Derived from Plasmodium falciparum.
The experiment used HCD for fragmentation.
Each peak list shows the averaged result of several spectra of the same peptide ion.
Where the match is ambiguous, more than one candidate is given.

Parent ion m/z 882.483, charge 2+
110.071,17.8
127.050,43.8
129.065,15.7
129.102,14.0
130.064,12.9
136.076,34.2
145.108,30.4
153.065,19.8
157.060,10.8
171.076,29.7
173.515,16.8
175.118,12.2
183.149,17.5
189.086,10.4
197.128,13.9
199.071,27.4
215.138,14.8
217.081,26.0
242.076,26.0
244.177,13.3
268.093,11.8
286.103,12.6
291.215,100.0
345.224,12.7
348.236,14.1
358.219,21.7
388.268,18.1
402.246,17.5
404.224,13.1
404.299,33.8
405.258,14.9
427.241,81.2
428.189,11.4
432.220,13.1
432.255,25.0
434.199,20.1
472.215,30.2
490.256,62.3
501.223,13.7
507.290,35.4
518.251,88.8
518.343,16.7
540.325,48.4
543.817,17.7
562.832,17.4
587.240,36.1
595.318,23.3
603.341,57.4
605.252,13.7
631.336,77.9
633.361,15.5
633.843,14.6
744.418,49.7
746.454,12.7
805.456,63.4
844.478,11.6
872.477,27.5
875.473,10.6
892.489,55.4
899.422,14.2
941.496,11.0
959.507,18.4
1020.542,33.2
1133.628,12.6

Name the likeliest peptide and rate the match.
[+144.1021]-VGGC[+57.0215]ILQSPLYSGLR (confidence 0.99)

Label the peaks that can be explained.
y1: 175.118
y3: 345.224
y4: 432.255
y5: 595.318
y7: 805.456
y8: 892.489
y9: 1020.542
y10: 1133.628
b1: 244.177
b3: 358.219
b4: 518.251
b5: 631.336
b6: 744.418
b7: 872.477
b8: 959.507
b8-H2O: 941.496
a4: 490.256
a5: 603.341
a7: 844.478
imm. Y: 136.076
tag ion: 145.108

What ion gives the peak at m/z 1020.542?
That peak, m/z 1020.542, is y9: the last 9 residues (QSPLYSGLR), charge 1+.